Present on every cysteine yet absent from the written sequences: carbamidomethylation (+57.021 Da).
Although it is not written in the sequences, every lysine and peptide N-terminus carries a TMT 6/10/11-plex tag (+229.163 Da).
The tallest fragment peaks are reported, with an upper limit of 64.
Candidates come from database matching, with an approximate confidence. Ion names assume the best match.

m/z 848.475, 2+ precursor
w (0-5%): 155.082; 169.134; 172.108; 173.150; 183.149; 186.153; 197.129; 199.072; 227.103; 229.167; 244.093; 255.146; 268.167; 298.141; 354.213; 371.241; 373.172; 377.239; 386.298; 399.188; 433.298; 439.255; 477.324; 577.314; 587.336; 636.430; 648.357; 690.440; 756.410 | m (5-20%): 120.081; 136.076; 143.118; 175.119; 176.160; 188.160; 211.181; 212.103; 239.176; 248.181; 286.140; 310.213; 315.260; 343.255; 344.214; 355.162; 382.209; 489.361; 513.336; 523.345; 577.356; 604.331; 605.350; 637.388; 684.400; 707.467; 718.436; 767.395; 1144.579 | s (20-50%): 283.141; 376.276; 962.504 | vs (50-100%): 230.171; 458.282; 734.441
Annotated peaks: y1 +K 376.276 | y2 +F 523.345 | y3 +N 637.388 | y4 +P 734.441 | b1 +L 343.255 | b2 +D 458.282 | b3 +F 605.350 | b4 +I 718.436 | b6 +ED 962.504 | b3-H2O 587.336 | a1 315.260 | a3 577.356 | a4 690.440 | internal PN 212.103 | imm. F 120.081 | intact tag 230.171
Peptide call: LDFIEDPNFK
Match confidence: 99%
Formula: C74[13C]8H124N14[15N]2O22
Monoisotopic mass: 1694.9285 Da
Cleavages seen: 8 of 9
Precursor neutral mass: 1694.935 Da
Residues the ladder does not order: E5-D6

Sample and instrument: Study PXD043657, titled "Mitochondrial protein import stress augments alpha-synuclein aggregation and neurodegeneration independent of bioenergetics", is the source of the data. This one is from Mus musculus. The sample: material: spinal cord, Triton X-100 insoluble fraction; extract: 0.5% Triton X-100 insoluble fraction. Cleavage enzyme: trypsin. The mass spectrometer was Orbitrap Fusion Lumos.